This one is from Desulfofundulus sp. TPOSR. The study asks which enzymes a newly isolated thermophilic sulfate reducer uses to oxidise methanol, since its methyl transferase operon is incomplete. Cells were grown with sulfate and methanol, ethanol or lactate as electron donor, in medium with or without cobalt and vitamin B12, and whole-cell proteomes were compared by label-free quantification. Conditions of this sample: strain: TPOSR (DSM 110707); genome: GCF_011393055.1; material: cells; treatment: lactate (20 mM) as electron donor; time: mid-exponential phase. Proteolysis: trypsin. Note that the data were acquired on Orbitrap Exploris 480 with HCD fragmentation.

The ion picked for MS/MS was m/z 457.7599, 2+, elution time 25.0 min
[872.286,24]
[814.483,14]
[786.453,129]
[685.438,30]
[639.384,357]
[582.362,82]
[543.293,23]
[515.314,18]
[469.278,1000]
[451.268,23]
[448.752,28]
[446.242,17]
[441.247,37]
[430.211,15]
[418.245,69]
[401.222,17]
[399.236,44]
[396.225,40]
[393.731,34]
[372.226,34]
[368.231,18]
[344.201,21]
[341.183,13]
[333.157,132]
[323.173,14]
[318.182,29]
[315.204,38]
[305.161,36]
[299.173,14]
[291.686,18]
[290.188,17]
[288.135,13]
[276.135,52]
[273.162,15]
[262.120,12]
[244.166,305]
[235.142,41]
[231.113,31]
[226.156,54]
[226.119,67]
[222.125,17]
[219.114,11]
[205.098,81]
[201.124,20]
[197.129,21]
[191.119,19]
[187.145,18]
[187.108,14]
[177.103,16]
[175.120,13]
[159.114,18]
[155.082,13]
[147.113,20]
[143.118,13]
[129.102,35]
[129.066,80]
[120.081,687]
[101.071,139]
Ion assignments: a2+ 101.07; imm. F 120.08; b2+ 129.07; y1-H2O+ 129.10; y1+ 147.11; int PG 155.08; int FG-CO 177.10; int AF-CO 191.12; int FG 205.10; int AF 219.11; int PGA 226.12; y2-H2O+ 226.16; y5++ 235.14; y2+ 244.17; b3+ 276.14; y6++ 291.69; a4+ 305.16; y3+ 315.20; int FGI 318.18; int PGAP 323.17; b4+ 333.16; y4+ 372.23; y8++ 393.73; a5+ 418.25; b5+ 446.24; parent-H2O++ 448.75; y5+ 469.28; b6+ 543.29; y6+ 582.36; y7+ 639.38; y8+ 786.45
What it could be: {"GAFGIPGAPK": 0.99}
Mods: none; Elemental formula: C43H67N11O11; Monoisotopic mass: 913.5022 Da; Matched intensity: 87%; Residues the ladder does not order: G1-A2